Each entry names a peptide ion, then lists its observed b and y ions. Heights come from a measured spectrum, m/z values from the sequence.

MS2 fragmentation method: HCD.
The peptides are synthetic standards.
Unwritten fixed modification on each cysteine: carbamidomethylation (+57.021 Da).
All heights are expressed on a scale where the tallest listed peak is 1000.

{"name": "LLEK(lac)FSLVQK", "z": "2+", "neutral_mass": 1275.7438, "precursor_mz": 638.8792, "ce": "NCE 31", "peaks": [[147.113, 414, "y1"], [227.175, 1000, "b2"], [275.171, 162, "y2"], [356.218, 210, "b3"], [361.216, 13, "y6++"], [374.240, 111, "y3"], [452.263, 49, "b7++"], [461.274, 37, "y7++"], [487.324, 105, "y4"], [525.795, 38, "y8++"], [556.334, 56, "b4"], [574.356, 307, "y5"], [703.403, 18, "b5"], [721.424, 328, "y6"], [903.519, 35, "b7"], [921.540, 521, "y7"], [1002.587, 10, "b8"], [1163.667, 33, "y9"]]}

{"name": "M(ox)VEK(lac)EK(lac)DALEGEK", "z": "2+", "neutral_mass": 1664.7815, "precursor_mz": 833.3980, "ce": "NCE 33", "peaks": [[147.113, 379, "y1"], [247.111, 686, "b2"], [333.177, 744, "y3"], [376.154, 773, "b3"], [462.219, 525, "y4"], [575.304, 334, "y5"], [646.341, 575, "y6"], [705.312, 147, "b5"], [761.368, 629, "y7"], [961.484, 1000, "y8"], [1090.526, 823, "y9"], [1290.642, 847, "y10"], [1419.685, 956, "y11"], [1519.683, 113, "b12"]]}

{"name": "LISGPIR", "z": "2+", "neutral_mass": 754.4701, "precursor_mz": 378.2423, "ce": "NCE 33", "peaks": [[175.119, 273, "y1"], [227.175, 108, "b2"], [314.207, 34, "b3"], [385.256, 249, "y3"], [442.277, 86, "y4"], [529.309, 1000, "y5"], [642.393, 279, "y6"]]}

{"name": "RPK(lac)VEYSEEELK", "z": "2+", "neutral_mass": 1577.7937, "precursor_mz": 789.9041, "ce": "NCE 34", "peaks": [[147.113, 459, "y1"], [254.161, 38, "b2"], [260.197, 502, "y2"], [389.239, 66, "y3"], [423.229, 17, "b6++"], [454.277, 22, "b3"], [466.745, 29, "b7++"], [518.282, 67, "y4"], [531.267, 21, "b8++"], [553.346, 54, "b4"], [595.788, 38, "b9++"], [647.325, 19, "y5"], [660.309, 29, "b10++"], [682.388, 156, "b5"], [711.854, 25, "y11++"], [716.851, 8, "b11++"], [734.357, 28, "y6"], [845.452, 155, "b6"], [897.420, 25, "y7"], [932.484, 136, "b7"], [1026.463, 15, "y8"], [1061.526, 307, "b8"], [1125.531, 14, "y9"], [1190.569, 364, "b9"], [1319.611, 1000, "b10"], [1422.700, 49, "y11"], [1432.695, 239, "b11"]]}